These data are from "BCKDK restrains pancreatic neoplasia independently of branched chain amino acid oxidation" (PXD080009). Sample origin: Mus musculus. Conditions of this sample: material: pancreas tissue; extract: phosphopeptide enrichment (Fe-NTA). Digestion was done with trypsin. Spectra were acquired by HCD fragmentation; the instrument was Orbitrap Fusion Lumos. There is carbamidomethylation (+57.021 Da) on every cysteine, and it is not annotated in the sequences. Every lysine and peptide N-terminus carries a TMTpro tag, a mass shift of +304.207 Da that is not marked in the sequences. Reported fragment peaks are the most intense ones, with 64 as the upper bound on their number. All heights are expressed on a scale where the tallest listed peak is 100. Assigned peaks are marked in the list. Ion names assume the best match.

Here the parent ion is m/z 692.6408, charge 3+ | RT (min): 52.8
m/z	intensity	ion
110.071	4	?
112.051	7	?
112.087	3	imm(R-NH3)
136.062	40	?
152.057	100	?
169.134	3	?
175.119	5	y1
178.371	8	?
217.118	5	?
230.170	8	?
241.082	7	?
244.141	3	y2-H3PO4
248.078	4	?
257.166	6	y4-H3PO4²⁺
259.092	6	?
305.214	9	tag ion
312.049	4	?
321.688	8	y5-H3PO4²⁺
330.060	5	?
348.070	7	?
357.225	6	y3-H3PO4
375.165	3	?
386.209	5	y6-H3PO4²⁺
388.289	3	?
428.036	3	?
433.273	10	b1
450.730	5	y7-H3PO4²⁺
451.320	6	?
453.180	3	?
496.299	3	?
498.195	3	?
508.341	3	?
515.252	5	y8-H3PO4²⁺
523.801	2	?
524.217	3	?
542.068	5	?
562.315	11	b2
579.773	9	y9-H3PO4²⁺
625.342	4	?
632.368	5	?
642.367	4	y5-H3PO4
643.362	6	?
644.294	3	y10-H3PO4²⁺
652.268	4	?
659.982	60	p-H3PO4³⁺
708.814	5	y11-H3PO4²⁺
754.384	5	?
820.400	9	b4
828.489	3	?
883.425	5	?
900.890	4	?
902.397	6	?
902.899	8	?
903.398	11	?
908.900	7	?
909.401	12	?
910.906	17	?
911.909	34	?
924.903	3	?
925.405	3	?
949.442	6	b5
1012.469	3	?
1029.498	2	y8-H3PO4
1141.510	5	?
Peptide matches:
1. QEEEEEEEERLS(+79.97)R [0.99]
Mods: phosphorylation on S12 | Calculated monoisotopic mass: 2074.9017 Da | Backbone bonds with an ion: 5 of 12 | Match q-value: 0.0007 | From protein: Chromogranin-A (Chga, P26339) | Protein positions: 339-351 | Taxon: Mus musculus | Order not shown by the fragments: E6-S12